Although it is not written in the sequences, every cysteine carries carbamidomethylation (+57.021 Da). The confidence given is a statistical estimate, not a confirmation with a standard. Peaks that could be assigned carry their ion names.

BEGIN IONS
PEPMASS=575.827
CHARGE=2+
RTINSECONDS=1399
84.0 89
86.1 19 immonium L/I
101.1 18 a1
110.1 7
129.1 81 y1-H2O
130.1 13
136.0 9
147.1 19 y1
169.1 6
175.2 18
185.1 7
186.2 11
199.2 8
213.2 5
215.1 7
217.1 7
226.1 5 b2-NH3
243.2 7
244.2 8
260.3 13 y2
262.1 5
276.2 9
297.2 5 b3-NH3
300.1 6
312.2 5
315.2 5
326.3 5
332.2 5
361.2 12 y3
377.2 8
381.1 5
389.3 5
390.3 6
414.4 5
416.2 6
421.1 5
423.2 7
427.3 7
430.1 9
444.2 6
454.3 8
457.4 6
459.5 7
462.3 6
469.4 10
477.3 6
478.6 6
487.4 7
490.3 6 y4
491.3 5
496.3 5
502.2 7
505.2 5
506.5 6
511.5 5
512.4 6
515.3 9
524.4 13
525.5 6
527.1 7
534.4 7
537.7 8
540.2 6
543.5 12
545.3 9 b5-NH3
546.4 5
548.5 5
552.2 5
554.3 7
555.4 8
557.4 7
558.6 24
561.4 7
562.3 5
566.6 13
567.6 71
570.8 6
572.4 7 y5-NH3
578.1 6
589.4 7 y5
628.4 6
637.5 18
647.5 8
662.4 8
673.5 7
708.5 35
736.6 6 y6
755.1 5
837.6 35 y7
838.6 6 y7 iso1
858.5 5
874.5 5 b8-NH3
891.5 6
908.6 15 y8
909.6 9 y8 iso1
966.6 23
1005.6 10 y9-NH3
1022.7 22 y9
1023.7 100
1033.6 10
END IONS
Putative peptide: KNATFVETLK
Estimated probability: 99%
PTMs: none; Molecular formula: C52H87N13O16; Share of listed intensity explained: 26%; Cleavages seen: 9 of 9; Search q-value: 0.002; Measured neutral mass: 1149.639 Da; Stretches of unproven order: none

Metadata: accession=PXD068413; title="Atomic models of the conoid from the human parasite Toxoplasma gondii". organism=Toxoplasma gondii. Digestion enzyme: trypsin. Instrument = Orbitrap Eclipse. MS2 resolution: low (0.5 m/z tolerance).